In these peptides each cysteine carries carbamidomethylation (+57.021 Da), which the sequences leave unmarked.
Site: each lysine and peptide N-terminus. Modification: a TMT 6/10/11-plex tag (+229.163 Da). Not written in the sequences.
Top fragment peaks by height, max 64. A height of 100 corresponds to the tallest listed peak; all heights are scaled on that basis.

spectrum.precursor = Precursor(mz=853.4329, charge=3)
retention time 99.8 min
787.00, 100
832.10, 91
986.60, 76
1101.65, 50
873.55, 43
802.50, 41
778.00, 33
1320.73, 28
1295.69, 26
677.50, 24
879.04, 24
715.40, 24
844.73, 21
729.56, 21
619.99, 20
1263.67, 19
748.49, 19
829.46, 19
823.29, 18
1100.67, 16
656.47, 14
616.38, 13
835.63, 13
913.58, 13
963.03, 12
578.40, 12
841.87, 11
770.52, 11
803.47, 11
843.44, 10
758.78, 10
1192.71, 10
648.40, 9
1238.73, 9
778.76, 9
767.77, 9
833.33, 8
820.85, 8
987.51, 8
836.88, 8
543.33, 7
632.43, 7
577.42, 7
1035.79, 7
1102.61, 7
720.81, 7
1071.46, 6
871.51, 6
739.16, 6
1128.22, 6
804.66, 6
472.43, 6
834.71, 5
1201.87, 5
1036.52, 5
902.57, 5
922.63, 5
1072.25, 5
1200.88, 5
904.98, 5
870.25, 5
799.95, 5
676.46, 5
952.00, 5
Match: NQALNTDNYGHDLASVQALQ(deam)R
Conf.: more likely than not, 65%
Other candidates: NQALNTDNYGHDLASVQ(deam)ALQR (less likely, 30%)
From protein: Spectrin alpha chain, non-erythrocytic 1 (SPTAN1, Q13813) | Protein positions: 1253-1273 | Neutral mass: 2557.277 Da
Fragment ions (best match):
787.00, 100 <y14 2+ or b12 2+>
832.10, 91 <n/a>
986.60, 76 <y9 or b7>
1101.65, 50 <y10>
873.55, 43 <y8>
802.50, 41 <y7>
778.00, 33 <b12-H2O 2+ or y14-H2O 2+>
1320.73, 28 <b10>
1295.69, 26 <y12>
677.50, 24 <n/a>
879.04, 24 <b14 2+>
715.40, 24 <y6>
844.73, 21 <y15 2+>
729.56, 21 <b11 2+>
619.99, 20 <y11 2+>
1263.67, 19 <b9>
748.49, 19 <n/a>
829.46, 19 <n/a>
823.29, 18 <n/a>
1100.67, 16 <b8>
656.47, 14 <b4>
616.38, 13 <y5>
835.63, 13 <y15-H2O 2+>
913.58, 13 <b15-H2O 2+>
963.03, 12 <b16-H2O 2+>
578.40, 12 <n/a>
841.87, 11 <n/a>
770.52, 11 <b5>
803.47, 11 <y7 isotope>
843.44, 10 <b13 2+>
758.78, 10 <n/a>
1192.71, 10 <b20 2+>
648.40, 9 <y12 2+>
1238.73, 9 <y11>
778.76, 9 <n/a>
767.77, 9 <n/a>
833.33, 8 <n/a>
820.85, 8 <n/a>
987.51, 8 <n/a>
836.88, 8 <n/a>
543.33, 7 <b3>
632.43, 7 <n/a>
577.42, 7 <n/a>
1035.79, 7 <n/a>
1102.61, 7 <y10 isotope>
720.81, 7 <n/a>
1071.46, 6 <n/a>
871.51, 6 <b6>
739.16, 6 <n/a>
1128.22, 6 <b19 2+>
804.66, 6 <n/a>
472.43, 6 <b2>
834.71, 5 <n/a>
1201.87, 5 <n/a>
1036.52, 5 <n/a>
902.57, 5 <n/a>
922.63, 5 <b15 2+>
1072.25, 5 <n/a>
1200.88, 5 <n/a>
904.98, 5 <n/a>
870.25, 5 <n/a>
799.95, 5 <n/a>
676.46, 5 <n/a>
952.00, 5 <y17 2+>

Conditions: The sample was taken from Homo sapiens. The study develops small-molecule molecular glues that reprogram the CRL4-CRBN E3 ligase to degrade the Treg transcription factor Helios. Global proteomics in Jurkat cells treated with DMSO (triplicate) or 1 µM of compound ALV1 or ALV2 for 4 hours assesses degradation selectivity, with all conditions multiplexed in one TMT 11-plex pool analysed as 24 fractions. Sample details: run type: fraction series; strain: Jurkat; material: cells; health: T-cell acute lymphoblastic leukemia cell line; time: 4 hours; tmt channels: vehicle (DMSO) x3, ALV1 1 µM, ALV2 1 µM; fraction: 14. The digest was prepared with trypsin. Instrument and fragmentation method: Orbitrap Fusion Lumos, CID. Fragments were measured at unit resolution, so match them within 0.5 m/z.